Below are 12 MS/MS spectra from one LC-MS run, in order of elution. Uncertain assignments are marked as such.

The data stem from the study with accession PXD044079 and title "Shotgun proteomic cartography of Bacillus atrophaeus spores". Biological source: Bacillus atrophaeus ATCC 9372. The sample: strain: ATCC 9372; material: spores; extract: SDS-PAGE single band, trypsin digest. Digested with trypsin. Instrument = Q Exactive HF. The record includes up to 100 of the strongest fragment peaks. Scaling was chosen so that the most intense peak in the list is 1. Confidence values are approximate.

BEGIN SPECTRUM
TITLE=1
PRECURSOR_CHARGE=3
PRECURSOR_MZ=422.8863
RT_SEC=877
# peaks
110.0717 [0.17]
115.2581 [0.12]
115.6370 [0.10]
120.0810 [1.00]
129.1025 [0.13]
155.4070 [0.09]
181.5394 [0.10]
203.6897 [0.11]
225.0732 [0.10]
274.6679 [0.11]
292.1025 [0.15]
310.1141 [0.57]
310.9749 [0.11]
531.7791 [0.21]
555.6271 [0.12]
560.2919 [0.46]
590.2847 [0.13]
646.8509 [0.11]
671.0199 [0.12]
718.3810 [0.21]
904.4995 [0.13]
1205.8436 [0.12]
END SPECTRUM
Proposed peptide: FGGTSVKDDKGR
Confidence: probable, 90%
Alternative assignments: none
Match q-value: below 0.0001
Organism: Bacillus atrophaeus
Fragment annotation:
m/z 590.2847: y5
m/z 718.3810: y6 +K
m/z 904.4995: y8 +SV
m/z 531.7791: y10 2+ +GT
m/z 560.2919: y11 2+ +G
m/z 120.0810: immonium F

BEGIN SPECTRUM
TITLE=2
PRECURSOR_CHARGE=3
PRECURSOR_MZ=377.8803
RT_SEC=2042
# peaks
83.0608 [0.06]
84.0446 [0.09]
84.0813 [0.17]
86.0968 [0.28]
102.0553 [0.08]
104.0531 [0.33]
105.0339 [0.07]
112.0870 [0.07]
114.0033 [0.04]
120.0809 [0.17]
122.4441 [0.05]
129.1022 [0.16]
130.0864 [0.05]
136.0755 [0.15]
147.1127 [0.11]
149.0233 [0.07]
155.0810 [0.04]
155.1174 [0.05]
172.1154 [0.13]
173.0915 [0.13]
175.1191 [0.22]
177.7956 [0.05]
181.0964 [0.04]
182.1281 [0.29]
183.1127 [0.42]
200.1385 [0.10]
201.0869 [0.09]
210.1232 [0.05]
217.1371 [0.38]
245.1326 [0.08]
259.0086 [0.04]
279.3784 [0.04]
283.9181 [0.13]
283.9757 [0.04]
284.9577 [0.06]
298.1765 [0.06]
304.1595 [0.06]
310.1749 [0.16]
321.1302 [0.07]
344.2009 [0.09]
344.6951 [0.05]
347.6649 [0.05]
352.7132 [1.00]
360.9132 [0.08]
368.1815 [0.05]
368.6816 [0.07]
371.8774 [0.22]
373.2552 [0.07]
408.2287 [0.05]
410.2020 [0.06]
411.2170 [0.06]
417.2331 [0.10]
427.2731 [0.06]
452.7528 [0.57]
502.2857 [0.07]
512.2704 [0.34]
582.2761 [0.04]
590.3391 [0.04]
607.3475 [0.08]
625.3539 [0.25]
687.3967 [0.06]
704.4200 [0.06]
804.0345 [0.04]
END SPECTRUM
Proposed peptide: QVAEPYIRR
Confidence: confident, 99%
Alternative assignments: none
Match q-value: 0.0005
Organism: Bacillus atrophaeus
Fragment annotation:
m/z 175.1191: y1 +R
m/z 704.4200: y5
m/z 352.7132: y5 2+
m/z 417.2331: y6 2+ +E
m/z 452.7528: y7 2+ +A
m/z 502.2857: y8 2+ +V
m/z 427.2731: y3-NH3
m/z 590.3391: y4-NH3
m/z 687.3967: y5-NH3
m/z 344.2009: y5-NH3 2+
m/z 408.2287: y6-H2O 2+
m/z 210.1232: b2-H2O
m/z 410.2020: b4-H2O
m/z 200.1385: a2
m/z 371.8774: precursor-H2O 3+
m/z 84.0446: immonium E-H2O
m/z 86.0968: immonium L/I
m/z 102.0553: immonium E
m/z 112.0870: immonium R-NH3
m/z 136.0755: immonium Y

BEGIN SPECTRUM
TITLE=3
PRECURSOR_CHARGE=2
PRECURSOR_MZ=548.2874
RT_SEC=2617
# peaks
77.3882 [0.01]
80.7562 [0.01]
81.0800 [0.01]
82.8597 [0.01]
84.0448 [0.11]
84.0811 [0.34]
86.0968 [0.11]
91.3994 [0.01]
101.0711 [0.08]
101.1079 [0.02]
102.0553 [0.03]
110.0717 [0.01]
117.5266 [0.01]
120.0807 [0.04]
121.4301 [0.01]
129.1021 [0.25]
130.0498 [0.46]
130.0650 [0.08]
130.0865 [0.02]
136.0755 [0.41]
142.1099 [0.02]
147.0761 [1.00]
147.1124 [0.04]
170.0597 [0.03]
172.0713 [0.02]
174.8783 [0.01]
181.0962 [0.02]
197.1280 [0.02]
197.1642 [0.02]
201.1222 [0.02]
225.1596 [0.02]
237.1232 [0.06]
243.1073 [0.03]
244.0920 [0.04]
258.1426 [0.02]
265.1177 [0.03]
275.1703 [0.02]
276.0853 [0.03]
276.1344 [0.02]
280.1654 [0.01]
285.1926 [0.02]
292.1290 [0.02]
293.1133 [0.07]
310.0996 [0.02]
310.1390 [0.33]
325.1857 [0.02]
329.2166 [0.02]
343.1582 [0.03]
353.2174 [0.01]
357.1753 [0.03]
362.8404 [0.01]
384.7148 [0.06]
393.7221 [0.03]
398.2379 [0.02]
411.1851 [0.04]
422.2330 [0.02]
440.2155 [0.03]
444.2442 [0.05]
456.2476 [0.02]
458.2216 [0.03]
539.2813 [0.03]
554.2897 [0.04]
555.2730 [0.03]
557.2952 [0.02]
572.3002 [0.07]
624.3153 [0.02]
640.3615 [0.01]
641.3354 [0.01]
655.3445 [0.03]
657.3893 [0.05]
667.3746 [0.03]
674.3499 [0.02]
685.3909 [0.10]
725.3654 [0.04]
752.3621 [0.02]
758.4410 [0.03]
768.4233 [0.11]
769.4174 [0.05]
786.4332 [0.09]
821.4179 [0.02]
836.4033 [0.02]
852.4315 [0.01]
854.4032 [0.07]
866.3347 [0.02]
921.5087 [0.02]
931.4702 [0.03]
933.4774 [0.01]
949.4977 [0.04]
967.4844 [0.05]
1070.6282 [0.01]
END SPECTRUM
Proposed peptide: KTVDQITYQ
Confidence: confident, 99%
Alternative assignments: none
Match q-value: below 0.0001
Organism: Bacillus atrophaeus
Fragment annotation:
m/z 147.0761: y1 +Q
m/z 310.1390: y2 +Y
m/z 411.1851: y3 +T
m/z 967.4844: y8
m/z 329.2166: b3 +KTV
m/z 444.2442: b4 +D
m/z 572.3002: b5 +Q
m/z 685.3909: b6 +I
m/z 786.4332: b7 +T
m/z 393.7221: b7 2+
m/z 949.4977: b8 +Y
m/z 130.0498: y1-NH3
m/z 292.1290: y2-H2O
m/z 293.1133: y2-NH3
m/z 554.2897: b5-H2O
m/z 555.2730: b5-NH3
m/z 667.3746: b6-H2O
m/z 768.4233: b7-H2O
m/z 769.4174: b7-NH3
m/z 384.7148: b7-H2O 2+
m/z 931.4702: b8-H2O
m/z 101.1079: a1
m/z 657.3893: a6
m/z 758.4410: a7
m/z 539.2813: precursor-H2O 2+
m/z 201.1222: int. TV
m/z 237.1232: int. TY-CO
m/z 244.0920: int. DQ
m/z 265.1177: int. TY
m/z 343.1582: int. VDQ
m/z 357.1753: int. DQI
m/z 456.2476: int. VDQI
m/z 458.2216: int. DQIT
m/z 84.0448: immonium Q-NH3
m/z 84.0811: immonium K-NH3
m/z 86.0968: immonium L/I
m/z 101.0711: immonium Q
m/z 136.0755: immonium Y
Apparently also in the isolation window: KLETAMFQK [z=2] - y1 147.1124, y2 275.1703, y5 624.3153, b6 674.3499, y6 725.3654, b7 821.4179, y7 854.4032

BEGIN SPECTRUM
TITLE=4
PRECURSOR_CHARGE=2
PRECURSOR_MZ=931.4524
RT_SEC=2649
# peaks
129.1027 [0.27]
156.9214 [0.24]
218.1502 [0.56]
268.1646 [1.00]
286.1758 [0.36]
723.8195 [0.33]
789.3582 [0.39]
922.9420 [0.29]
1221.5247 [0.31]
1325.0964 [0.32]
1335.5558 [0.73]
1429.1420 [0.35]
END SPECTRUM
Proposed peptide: VSVLQNC(cam)EQDKDEVAK
Confidence: possible, 60%
Alternative assignments: none
Fragment annotation:
m/z 218.1502: y2 +AK
m/z 1221.5247: y10
m/z 286.1758: b3 +VSV
m/z 129.1027: y1-H2O
m/z 723.8195: y12-NH3 2+
m/z 268.1646: b3-H2O
m/z 922.9420: precursor-NH3 2+

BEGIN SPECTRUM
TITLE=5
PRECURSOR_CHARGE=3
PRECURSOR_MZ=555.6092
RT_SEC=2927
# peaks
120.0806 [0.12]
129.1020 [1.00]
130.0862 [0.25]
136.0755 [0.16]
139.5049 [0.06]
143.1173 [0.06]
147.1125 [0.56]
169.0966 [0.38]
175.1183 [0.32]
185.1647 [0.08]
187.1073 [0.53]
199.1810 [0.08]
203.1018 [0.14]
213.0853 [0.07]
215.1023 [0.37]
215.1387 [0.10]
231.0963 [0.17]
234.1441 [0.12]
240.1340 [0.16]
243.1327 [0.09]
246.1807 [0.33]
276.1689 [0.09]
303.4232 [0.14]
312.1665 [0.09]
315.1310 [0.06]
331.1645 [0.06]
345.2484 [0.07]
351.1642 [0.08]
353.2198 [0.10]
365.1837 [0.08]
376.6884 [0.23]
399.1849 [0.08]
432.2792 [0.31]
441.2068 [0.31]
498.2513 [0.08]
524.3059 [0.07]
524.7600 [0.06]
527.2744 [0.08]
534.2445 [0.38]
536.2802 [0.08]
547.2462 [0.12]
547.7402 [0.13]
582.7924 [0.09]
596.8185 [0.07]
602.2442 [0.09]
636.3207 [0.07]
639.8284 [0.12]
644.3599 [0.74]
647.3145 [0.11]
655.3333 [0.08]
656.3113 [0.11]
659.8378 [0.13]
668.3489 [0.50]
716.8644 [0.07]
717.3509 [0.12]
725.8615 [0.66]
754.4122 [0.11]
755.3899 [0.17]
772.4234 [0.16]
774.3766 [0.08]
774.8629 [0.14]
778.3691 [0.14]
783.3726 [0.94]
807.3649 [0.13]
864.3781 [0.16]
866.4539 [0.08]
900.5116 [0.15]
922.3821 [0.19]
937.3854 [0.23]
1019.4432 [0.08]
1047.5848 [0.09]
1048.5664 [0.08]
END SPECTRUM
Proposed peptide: VDDGSGSFKQPDSVVK
Confidence: confident, 99%
Alternative assignments: none
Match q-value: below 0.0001
Organism: Bacillus atrophaeus
Fragment annotation:
m/z 147.1125: y1 +K
m/z 246.1807: y2 +V
m/z 345.2484: y3 +V
m/z 432.2792: y4 +S
m/z 644.3599: y6 +PD
m/z 772.4234: y7 +Q
m/z 900.5116: y8 +K
m/z 1047.5848: y9 +F
m/z 668.3489: y13 2+
m/z 725.8615: y14 2+ +D
m/z 783.3726: y15 2+ +D
m/z 215.1023: b2 +VD
m/z 129.1020: y1-H2O
m/z 130.0862: y1-NH3
m/z 754.4122: y7-H2O
m/z 755.3899: y7-NH3
m/z 659.8378: y13-NH3 2+
m/z 717.3509: y14-NH3 2+
m/z 774.3766: y15-H2O 2+
m/z 774.8629: y15-NH3 2+
m/z 187.1073: a2
m/z 213.0853: int. PD
m/z 276.1689: int. FK
m/z 399.1849: int. PDSV
m/z 498.2513: int. PDSVV
m/z 120.0806: immonium F

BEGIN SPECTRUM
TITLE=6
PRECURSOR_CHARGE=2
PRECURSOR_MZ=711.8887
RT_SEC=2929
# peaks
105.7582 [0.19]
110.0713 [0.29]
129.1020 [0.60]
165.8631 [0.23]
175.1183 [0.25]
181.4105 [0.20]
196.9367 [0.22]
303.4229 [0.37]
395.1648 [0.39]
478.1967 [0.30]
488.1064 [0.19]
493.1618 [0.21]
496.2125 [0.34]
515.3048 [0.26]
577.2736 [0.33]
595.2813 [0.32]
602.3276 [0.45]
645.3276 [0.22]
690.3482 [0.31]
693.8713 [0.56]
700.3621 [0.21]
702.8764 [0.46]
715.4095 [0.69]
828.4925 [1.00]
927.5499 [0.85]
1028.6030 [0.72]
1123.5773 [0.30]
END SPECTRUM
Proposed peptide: EAGHTVIISGPVSR
Confidence: probable, 90%
Alternative assignments: none
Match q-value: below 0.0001
Organism: Bacillus atrophaeus
Fragment annotation:
m/z 175.1183: y1 +R
m/z 602.3276: y6
m/z 715.4095: y7 +I
m/z 828.4925: y8 +I
m/z 927.5499: y9 +V
m/z 1028.6030: y10 +T
m/z 395.1648: b4
m/z 496.2125: b5 +T
m/z 595.2813: b6 +V
m/z 478.1967: b5-H2O
m/z 577.2736: b6-H2O
m/z 690.3482: b7-H2O
m/z 702.8764: precursor-H2O 2+
m/z 110.0713: immonium H

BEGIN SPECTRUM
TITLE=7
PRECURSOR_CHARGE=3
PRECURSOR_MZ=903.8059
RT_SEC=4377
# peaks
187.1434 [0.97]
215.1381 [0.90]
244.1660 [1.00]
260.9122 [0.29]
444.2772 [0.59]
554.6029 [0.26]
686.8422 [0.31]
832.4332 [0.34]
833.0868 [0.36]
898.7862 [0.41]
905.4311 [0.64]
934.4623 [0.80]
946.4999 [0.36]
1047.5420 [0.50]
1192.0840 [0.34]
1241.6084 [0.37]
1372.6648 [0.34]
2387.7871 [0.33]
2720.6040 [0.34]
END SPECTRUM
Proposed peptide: TIIEQEKPDAVIMGHTAMGKDLSPK
Confidence: probable, 90%
Alternative assignments: none
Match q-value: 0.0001
Organism: Bacillus atrophaeus
Fragment annotation:
m/z 244.1660: y2 +PK
m/z 444.2772: y4 +LS
m/z 946.4999: y9
m/z 1047.5420: y10 +T
m/z 1241.6084: y12 +GH
m/z 1372.6648: y13 +M
m/z 686.8422: y13 2+
m/z 934.4623: y18 2+
m/z 215.1381: b2 +TI
m/z 187.1434: a2

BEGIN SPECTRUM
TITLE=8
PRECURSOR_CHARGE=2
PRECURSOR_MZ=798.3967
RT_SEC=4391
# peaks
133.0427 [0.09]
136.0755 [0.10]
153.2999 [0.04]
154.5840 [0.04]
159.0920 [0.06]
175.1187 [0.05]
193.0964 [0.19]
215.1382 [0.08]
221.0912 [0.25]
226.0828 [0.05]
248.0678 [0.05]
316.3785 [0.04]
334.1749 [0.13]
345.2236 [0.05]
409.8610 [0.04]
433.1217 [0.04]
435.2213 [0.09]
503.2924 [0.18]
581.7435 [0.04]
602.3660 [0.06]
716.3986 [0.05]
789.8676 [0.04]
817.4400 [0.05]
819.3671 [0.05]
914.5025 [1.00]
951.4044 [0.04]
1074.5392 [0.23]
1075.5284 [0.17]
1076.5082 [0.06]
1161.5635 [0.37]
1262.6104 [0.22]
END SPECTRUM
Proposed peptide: GYLTSC(cam)PTNVGTGLR
Confidence: confident, 99%
Alternative assignments: none
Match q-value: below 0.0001
Organism: Bacillus atrophaeus
Fragment annotation:
m/z 175.1187: y1 +R
m/z 345.2236: y3 +GL
m/z 503.2924: y5 +GT
m/z 602.3660: y6 +V
m/z 716.3986: y7 +N
m/z 914.5025: y9 +PT
m/z 1074.5392: y10 +C(cam)
m/z 1161.5635: y11 +S
m/z 1262.6104: y12 +T
m/z 221.0912: b2 +GY
m/z 334.1749: b3 +L
m/z 435.2213: b4 +T
m/z 193.0964: a2
m/z 215.1382: int. LT
m/z 248.0678: int. SC(cam)
m/z 133.0427: immonium C(cam)
m/z 136.0755: immonium Y

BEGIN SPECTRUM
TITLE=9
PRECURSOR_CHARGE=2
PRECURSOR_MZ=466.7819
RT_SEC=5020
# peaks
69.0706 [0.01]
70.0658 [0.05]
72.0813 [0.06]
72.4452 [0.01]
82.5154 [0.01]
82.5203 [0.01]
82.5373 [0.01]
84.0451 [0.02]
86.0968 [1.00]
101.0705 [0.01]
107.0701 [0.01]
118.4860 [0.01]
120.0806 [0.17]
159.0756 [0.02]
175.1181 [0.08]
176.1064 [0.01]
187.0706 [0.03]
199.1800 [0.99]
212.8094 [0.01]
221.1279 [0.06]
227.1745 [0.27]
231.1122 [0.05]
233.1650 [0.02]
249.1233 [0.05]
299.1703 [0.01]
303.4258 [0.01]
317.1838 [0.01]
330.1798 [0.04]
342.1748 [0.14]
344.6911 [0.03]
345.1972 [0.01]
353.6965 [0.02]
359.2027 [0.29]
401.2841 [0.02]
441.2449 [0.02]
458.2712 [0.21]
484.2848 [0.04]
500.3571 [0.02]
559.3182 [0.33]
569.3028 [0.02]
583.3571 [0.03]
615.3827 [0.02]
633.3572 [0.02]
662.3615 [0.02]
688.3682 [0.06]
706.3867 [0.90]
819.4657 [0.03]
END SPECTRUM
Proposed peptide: LIFTVPSR
Confidence: confident, 99%
Alternative assignments: none
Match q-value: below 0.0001
Organism: Bacillus atrophaeus
Fragment annotation:
m/z 175.1181: y1 +R
m/z 359.2027: y3 +PS
m/z 458.2712: y4 +V
m/z 559.3182: y5 +T
m/z 706.3867: y6 +F
m/z 353.6965: y6 2+
m/z 819.4657: y7 +I
m/z 227.1745: b2 +LI
m/z 342.1748: y3-NH3
m/z 441.2449: y4-NH3
m/z 221.1279: y4-NH3 2+
m/z 344.6911: y6-H2O 2+
m/z 199.1800: a2
m/z 231.1122: int. FT-H2O
m/z 249.1233: int. FT
m/z 70.0658: immonium P
m/z 72.0813: immonium V
m/z 86.0968: immonium L/I
m/z 120.0806: immonium F

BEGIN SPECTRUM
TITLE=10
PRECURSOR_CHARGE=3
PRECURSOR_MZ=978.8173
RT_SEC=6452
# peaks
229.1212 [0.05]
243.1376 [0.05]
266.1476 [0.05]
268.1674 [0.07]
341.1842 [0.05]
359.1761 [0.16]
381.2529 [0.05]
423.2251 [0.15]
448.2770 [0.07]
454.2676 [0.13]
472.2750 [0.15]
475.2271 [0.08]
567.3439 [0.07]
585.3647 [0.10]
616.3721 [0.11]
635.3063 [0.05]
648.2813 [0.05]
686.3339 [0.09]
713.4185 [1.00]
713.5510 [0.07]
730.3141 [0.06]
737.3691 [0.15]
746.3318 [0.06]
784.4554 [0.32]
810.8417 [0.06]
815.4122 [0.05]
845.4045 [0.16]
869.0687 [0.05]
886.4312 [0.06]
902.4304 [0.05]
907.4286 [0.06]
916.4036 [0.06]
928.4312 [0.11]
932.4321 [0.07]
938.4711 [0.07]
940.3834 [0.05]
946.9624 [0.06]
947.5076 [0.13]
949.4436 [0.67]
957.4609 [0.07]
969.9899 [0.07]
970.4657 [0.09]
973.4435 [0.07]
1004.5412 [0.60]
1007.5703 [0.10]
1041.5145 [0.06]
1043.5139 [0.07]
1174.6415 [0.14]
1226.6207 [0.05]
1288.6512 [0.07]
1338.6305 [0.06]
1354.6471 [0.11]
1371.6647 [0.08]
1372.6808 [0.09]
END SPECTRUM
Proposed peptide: VVC(cam)IGC(cam)GVTIQTEDNNGLGYAPPASLTK
Confidence: probable, 90%
Alternative assignments: none
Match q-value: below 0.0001
Organism: Bacillus atrophaeus
Fragment annotation:
m/z 448.2770: y4
m/z 616.3721: y6 +PA
m/z 713.4185: y7 +P
m/z 784.4554: y8 +A
m/z 947.5076: y9 +Y
m/z 1004.5412: y10 +G
m/z 1174.6415: y12 +GL
m/z 938.4711: y18 2+
m/z 359.1761: b3 +VVC(cam)
m/z 746.3318: b7
m/z 845.4045: b8 +V
m/z 1288.6512: b12
m/z 928.4312: b9-H2O
m/z 1041.5145: b10-H2O
m/z 266.1476: int. APP
Apparently also in the isolation window: SLLSAIPLPDPDYERNR [z=2] - b5 472.2750, b6 585.3647, y5 737.3691, y7 949.4436, y11 1371.6647

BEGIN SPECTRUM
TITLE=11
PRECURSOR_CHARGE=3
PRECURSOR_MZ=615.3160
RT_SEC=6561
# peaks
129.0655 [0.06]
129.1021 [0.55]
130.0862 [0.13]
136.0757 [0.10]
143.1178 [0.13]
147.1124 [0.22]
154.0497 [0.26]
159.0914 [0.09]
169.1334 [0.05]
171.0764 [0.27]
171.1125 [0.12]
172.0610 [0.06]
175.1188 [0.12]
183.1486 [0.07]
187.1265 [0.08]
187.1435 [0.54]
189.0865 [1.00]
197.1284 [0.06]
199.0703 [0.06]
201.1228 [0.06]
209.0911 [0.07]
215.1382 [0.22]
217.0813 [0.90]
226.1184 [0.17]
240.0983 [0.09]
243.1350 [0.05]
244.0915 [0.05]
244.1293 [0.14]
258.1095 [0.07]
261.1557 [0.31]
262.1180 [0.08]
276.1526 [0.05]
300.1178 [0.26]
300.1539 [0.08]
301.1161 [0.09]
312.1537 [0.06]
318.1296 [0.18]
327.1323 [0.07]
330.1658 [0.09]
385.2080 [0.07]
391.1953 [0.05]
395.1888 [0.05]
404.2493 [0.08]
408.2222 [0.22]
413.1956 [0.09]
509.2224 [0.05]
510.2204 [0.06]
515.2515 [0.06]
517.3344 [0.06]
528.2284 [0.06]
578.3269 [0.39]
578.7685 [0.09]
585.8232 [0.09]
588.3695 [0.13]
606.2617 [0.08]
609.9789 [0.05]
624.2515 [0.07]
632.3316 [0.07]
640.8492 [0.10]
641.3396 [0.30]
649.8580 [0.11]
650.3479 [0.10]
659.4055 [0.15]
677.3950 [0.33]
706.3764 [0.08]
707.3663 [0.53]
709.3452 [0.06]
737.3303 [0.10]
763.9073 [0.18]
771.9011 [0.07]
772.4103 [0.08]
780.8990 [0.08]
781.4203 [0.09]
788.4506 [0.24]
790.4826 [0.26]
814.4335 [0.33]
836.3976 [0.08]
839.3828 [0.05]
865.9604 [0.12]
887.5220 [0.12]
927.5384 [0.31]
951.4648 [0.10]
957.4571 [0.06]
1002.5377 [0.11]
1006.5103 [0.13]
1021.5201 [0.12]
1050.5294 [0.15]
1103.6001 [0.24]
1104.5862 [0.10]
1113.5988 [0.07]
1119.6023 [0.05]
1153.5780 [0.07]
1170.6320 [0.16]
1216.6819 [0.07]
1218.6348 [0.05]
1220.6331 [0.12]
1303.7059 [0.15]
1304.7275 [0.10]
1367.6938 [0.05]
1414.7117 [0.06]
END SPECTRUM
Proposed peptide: SETLDQGWHLVGLFNK
Confidence: confident, 99%
Alternative assignments: none
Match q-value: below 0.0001
Organism: Bacillus atrophaeus
Fragment annotation:
m/z 147.1124: y1 +K
m/z 261.1557: y2 +N
m/z 408.2222: y3 +F
m/z 578.3269: y5 +GL
m/z 677.3950: y6 +V
m/z 790.4826: y7 +L
m/z 927.5384: y8 +H
m/z 1170.6320: y10 +GW
m/z 585.8232: y10 2+
m/z 649.8580: y11 2+ +Q
m/z 707.3663: y12 2+ +D
m/z 763.9073: y13 2+ +L
m/z 814.4335: y14 2+ +T
m/z 217.0813: b2 +SE
m/z 318.1296: b3 +T
m/z 129.1021: y1-H2O
m/z 130.0862: y1-NH3
m/z 244.1293: y2-NH3
m/z 391.1953: y3-NH3
m/z 641.3396: y11-NH3 2+
m/z 199.0703: b2-H2O
m/z 300.1178: b3-H2O
m/z 413.1956: b4-H2O
m/z 528.2284: b5-H2O
m/z 189.0865: a2
m/z 187.1435: int. TL-CO
m/z 197.1284: int. TL-H2O
m/z 215.1382: int. TL
m/z 244.0915: int. DQ
m/z 262.1180: int. FN
m/z 301.1161: int. DQG
m/z 312.1537: int. TLD-H2O
m/z 330.1658: int. TLD
m/z 509.2224: int. QGWH
m/z 159.0914: immonium W
Apparently also in the isolation window: IGIEQSLTDVEAALKEK [z=3] - b2 171.1125, y2 276.1526, y3 404.2493, y4 517.3344, y5 588.3695, y6 659.4055, y7 788.4506, y8 887.5220, y9 1002.5377, y11 1216.6819, y12 1303.7059

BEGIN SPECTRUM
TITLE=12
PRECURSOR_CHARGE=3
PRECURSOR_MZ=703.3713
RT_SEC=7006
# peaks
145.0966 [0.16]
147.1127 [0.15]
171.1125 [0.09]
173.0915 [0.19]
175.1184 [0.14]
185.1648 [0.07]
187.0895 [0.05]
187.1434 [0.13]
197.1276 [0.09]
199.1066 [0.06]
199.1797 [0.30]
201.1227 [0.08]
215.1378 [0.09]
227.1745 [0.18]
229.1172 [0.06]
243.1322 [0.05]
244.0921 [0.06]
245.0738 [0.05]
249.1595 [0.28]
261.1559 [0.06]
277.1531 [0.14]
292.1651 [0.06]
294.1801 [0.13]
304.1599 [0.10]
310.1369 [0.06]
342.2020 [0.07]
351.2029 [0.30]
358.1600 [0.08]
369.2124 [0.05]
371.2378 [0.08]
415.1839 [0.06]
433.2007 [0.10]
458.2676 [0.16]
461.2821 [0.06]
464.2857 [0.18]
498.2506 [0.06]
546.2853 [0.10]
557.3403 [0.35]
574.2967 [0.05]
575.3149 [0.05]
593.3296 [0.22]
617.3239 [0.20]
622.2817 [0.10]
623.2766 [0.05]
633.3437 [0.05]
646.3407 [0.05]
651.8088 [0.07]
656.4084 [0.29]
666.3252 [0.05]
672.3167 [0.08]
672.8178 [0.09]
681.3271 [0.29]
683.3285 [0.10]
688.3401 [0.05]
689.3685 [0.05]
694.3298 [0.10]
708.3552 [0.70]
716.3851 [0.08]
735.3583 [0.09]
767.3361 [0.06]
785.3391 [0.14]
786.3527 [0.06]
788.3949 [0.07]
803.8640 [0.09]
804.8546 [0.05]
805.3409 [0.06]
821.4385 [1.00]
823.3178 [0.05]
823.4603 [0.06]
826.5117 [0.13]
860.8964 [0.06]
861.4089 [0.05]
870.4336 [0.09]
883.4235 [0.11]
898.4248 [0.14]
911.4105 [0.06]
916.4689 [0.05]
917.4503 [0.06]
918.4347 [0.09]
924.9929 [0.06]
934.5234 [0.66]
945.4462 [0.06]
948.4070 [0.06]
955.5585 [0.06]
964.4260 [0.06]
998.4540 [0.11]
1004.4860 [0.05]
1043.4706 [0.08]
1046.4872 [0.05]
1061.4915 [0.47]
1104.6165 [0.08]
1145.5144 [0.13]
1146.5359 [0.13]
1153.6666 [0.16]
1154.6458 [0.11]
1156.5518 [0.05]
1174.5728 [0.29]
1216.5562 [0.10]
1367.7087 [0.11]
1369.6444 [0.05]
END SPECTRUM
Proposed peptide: IYYKDSFSGIILDELGFK
Confidence: confident, 99%
Alternative assignments: none
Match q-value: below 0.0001
Organism: Bacillus atrophaeus
Fragment annotation:
m/z 147.1127: y1 +K
m/z 294.1801: y2 +F
m/z 351.2029: y3 +G
m/z 464.2857: y4 +L
m/z 593.3296: y5 +E
m/z 708.3552: y6 +D
m/z 821.4385: y7 +L
m/z 934.5234: y8 +I
m/z 1104.6165: y10 +GI
m/z 916.4689: y16 2+
m/z 277.1531: b2 +IY
m/z 683.3285: b5 +YKD
m/z 917.4503: b7 +SF
m/z 1004.4860: b8 +S
m/z 1061.4915: b9 +G
m/z 1174.5728: b10 +I
m/z 575.3149: y5-H2O
m/z 1043.4706: b9-H2O
m/z 1156.5518: b10-H2O
m/z 870.4336: b15-H2O 2+
m/z 249.1595: a2
m/z 171.1125: int. GI
m/z 199.1797: int. II-CO
m/z 201.1227: int. LD-CO
m/z 215.1378: int. EL-CO
m/z 227.1745: int. II
m/z 229.1172: int. LD
m/z 243.1322: int. EL
m/z 292.1651: int. YK
m/z 342.2020: int. ILD
m/z 358.1600: int. LDE
m/z 415.1839: int. DELG